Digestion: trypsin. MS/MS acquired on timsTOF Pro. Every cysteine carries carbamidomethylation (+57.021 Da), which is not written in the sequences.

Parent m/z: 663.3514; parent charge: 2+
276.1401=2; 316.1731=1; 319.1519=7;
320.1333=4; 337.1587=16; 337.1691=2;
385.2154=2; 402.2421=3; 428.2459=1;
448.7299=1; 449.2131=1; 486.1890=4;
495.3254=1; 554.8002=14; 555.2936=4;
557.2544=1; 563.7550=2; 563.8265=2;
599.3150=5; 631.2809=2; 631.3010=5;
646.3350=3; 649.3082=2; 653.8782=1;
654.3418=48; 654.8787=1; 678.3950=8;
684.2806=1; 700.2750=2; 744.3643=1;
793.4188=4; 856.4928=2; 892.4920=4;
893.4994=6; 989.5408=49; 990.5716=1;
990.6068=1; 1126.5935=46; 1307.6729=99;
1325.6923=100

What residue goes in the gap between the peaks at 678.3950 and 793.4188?
The gap comes to 115.0238. The residue that fits is aspartate (D), residue mass 115.0269.

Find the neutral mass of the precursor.
1324.688 Da, which is the difference m/z − 1.00728 multiplied by 2.

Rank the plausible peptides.
QAHPVDLYVGAR - 0.99

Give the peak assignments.
| m/z | ion |
|---|---|
| 319.1519 | b3-H2O |
| 320.1333 | b3-NH3 |
| 337.1587 | b3 |
| 385.2154 | y4-NH3 |
| 402.2421 | y4 |
| 449.2131 | int. HPVD |
| 554.8002 | y10-H2O²⁺ |
| 555.2936 | y10-NH3²⁺ |
| 599.3150 | y11²⁺ |
| 631.2809 | b6-NH3 |
| 654.3418 | prec-H2O²⁺ |
| 678.3950 | y6 |
| 744.3643 | b7-NH3 |
| 793.4188 | y7 |
| 892.4920 | y8 |
| 989.5408 | y9 |
| 1126.5935 | y10 |
| 1325.6923 | prec |